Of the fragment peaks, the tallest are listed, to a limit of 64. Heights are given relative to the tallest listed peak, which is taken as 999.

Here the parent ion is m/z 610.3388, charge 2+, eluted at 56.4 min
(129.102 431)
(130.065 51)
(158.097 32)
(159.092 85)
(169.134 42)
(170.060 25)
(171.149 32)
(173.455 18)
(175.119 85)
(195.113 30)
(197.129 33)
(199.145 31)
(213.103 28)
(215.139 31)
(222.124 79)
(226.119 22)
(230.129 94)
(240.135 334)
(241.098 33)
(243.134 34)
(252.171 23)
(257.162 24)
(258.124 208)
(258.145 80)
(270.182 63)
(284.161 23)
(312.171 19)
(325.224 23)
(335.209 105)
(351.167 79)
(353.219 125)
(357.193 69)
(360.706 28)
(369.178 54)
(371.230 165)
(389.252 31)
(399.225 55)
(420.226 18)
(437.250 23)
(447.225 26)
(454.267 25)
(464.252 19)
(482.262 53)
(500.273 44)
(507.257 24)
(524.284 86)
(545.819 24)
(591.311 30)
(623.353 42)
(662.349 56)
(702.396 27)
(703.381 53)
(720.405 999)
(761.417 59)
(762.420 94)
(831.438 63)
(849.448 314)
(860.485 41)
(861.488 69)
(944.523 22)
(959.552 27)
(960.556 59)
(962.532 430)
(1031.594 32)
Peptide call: EKLEPVSYVR 99%
Modifications: none
Monoisotopic mass: 1218.6608 Da
Mass error: +1.8 ppm
Intensity explained: 59%
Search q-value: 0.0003
Protein match: Trigger factor (tig, Q8R5Z2)
Residues: 82-91
Observed mass: 1218.663 Da
Ions assigned: 169.134 = internal-PV-28, 175.119 = y1, 197.129 = internal-PV, 215.139 = internal-LE-28, 240.135 = b2-18, 243.134 = internal-LE, 257.162 = y2-17, 258.145 = b2, 284.161 = internal-PVS, 353.219 = b3-18, 360.706 = y6^2, 371.230 = b3, 420.226 = y3-17, 437.250 = y3, 447.225 = internal-PVSY, 482.262 = b4-18, 500.273 = b4, 507.257 = y4-17, 524.284 = y4, 545.819 = y9^2, 623.353 = y5, 702.396 = y6-18, 703.381 = y6-17, 720.405 = y6, 831.438 = y7-18, 849.448 = y7, 944.523 = y8-18, 962.532 = y8
Further peaks fit a co-eluting peptide: WAVVVASDNKK (2+, m/z 608.84): 258.124 = b2, 357.193 = b3, 389.252 = y3, 591.311 = y5, 662.349 = y6, 761.417 = y7, 860.485 = y8, 959.552 = y9

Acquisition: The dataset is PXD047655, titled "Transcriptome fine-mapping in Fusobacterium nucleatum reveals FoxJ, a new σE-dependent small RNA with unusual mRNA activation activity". The sample derives from Fusobacterium nucleatum subsp. nucleatum ATCC 23726. The sample: strain: ATCC 23726; material: cells; genome: NZ_CP028109.1. The proteins were cleaved with trypsin. The measurements used Orbitrap Fusion as the mass spectrometer and HCD for fragmentation.